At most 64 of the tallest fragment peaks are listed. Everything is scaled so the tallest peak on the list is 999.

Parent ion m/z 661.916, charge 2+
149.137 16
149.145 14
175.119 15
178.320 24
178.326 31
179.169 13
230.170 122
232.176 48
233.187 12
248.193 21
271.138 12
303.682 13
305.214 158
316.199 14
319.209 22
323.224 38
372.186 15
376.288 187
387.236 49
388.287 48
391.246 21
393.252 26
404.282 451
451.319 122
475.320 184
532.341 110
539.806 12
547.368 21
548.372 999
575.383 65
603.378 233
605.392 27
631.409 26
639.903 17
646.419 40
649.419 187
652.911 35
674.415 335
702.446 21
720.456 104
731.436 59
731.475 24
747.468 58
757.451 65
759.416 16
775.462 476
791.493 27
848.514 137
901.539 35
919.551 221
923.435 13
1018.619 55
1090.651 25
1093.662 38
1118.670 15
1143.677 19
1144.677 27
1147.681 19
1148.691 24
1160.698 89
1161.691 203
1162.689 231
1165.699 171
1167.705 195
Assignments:
451.319 y1
548.372 y2
649.419 y3
720.456 y4
791.493 y5
848.514 y6
919.551 y7
404.282 b1
475.320 b2
532.341 b3
603.378 b4
674.415 b5
775.462 b6
631.409 y3-H2O
702.446 y4-H2O
901.539 y7-H2O
757.451 b6-H2O
376.288 a1
575.383 a4
646.419 a5
747.468 a6
652.911 precursor-H2O++
271.138 internal AGAA
305.214 intact tag
Suggested sequence: [TMTpro]-VAGAATPK[TMTpro]
How sure: high
Mods: a TMTpro tag on the N-terminus and a TMTpro tag on K8
Chemical formula: C47[13C]14H105N11[15N]4O16
Calculated monoisotopic mass: 1321.8215 Da
From protein: Histone H1.3 (H1-3, P16402)
Organism: Homo sapiens
Neutral mass: 1321.817 Da
Order not shown by the fragments: none

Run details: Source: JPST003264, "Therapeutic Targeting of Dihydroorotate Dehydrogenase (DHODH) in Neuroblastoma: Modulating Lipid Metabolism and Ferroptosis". Species sampled: Homo sapiens. Experimental condition: strain: SK-N-BE(2)C; material: cells; medium: DMEM with 10% fetal bovine serum; mixed conditions: Regorafenib vs DMSO vehicle, DHODH shRNA knockdown vs LacZ control; fraction: fraction 7. The peptides come from proteins digested with trypsin. Mass spectrometer Orbitrap Fusion Lumos, fragmentation HCD.